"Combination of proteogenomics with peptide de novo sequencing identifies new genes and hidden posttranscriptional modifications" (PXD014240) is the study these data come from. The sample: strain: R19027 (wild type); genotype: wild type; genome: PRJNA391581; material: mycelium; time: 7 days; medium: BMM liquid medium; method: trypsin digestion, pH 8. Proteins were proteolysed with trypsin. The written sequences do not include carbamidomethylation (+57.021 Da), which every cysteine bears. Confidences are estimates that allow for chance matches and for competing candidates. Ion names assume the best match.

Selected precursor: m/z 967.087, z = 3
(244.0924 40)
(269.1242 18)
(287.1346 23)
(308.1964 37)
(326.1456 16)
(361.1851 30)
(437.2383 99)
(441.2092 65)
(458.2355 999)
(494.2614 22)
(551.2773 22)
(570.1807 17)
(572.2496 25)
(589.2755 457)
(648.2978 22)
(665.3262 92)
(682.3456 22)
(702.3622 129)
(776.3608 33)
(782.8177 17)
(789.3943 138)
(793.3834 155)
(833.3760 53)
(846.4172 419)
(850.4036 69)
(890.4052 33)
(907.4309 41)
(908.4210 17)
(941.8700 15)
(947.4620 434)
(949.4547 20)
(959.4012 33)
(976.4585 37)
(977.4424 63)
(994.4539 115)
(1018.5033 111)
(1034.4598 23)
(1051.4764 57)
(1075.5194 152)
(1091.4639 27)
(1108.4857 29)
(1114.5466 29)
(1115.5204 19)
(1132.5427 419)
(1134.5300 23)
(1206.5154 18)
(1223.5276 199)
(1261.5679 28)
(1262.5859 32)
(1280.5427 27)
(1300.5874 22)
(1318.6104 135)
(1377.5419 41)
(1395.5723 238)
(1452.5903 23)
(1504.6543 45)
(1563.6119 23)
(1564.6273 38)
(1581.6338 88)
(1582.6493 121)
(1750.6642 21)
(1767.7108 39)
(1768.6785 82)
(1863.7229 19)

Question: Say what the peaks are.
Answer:
244.0924: int EGG
287.1346: y2-NH3
308.1964: b3
361.1851: y3
437.2383: b4
441.2092: y4-NH3
458.2355: y4
494.2614: b5
551.2773: b6
572.2496: y5-NH3
589.2755: y5
648.2978: b7-NH3
665.3262: b7
702.3622: y6
776.3608: b8-NH3
789.3943: y7
793.3834: b8
833.3760: b9-NH3
846.4172: y8
850.4036: b9
890.4052: b10-NH3
907.4309: b10
947.4620: y9
976.4585: b11-H2O
977.4424: b11-NH3
994.4539: b11
1018.5033: y10
1034.4598: b12-NH3
1051.4764: b12
1075.5194: y11
1091.4639: b13-NH3
1108.4857: b13
1114.5466: y12-H2O
1115.5204: y12-NH3
1132.5427: y12
1206.5154: b14-NH3
1223.5276: b14
1261.5679: y13
1280.5427: b15
1300.5874: y14-H2O
1318.6104: y14
1377.5419: b16-H2O
1395.5723: b16
1452.5903: b17
1504.6543: y16
1563.6119: b18-H2O
1564.6273: b18-NH3
1581.6338: b18
1582.6493: b18 iso1
1750.6642: b20-NH3
1767.7108: b20
1863.7229: b22-H2O

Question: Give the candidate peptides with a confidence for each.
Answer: PPLEGGNQGGSGGDGDGEGEGGATGSIMPGER (0.99)

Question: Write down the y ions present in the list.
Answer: y3, y4, y5, y6, y7, y8, y9, y10, y11, y12, y13, y14 and y16.

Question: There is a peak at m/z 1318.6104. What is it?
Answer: The ion y14 accounts for m/z 1318.6104: the last 14 residues (GEGGATGSIMPGER), charge 1+.

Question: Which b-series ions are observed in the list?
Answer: b3, b4, b5, b6, b7, b8, b9, b10, b11, b12, b13, b14, b15, b16, b17, b18 and b20.